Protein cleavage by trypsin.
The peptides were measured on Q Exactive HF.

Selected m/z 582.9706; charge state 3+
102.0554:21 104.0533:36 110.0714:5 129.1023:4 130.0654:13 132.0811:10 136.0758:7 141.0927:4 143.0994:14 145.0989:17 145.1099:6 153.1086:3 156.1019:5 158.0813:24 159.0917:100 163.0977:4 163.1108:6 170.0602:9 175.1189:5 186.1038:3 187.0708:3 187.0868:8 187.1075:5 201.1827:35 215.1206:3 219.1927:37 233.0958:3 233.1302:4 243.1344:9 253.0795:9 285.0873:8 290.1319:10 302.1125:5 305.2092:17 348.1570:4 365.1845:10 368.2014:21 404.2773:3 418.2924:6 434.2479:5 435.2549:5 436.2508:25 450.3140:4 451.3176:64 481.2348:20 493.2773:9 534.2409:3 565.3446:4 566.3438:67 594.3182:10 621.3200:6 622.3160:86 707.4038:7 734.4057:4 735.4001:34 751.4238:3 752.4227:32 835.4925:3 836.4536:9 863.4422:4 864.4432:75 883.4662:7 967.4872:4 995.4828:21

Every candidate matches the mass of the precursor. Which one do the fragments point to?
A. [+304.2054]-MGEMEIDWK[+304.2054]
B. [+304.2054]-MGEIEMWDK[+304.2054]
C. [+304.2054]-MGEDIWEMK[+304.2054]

Answer: B ([+304.2054]-MGEIEMWDK[+304.2054]). Number of matched b and y ions: 6 for A, 10 for B and 4 for C.

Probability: 0.99
Labelled peaks: 451.3176 y1; 566.3438 y2; 752.4227 y3; 883.4662 y4; 436.2508 b1; 493.2773 b2; 622.3160 b3; 735.4001 b4; 864.4432 b5; 995.4828 b6; 734.4057 y3-H2O; 368.2014 y3-NH3(2+); 594.3182 a3; 707.4038 a4; 836.4536 a5; 967.4872 a6; 187.0708 internal GE; 243.1344 internal EI; 302.1125 internal WD; 102.0554 imm. E; 104.0533 imm. M; 159.0917 imm. W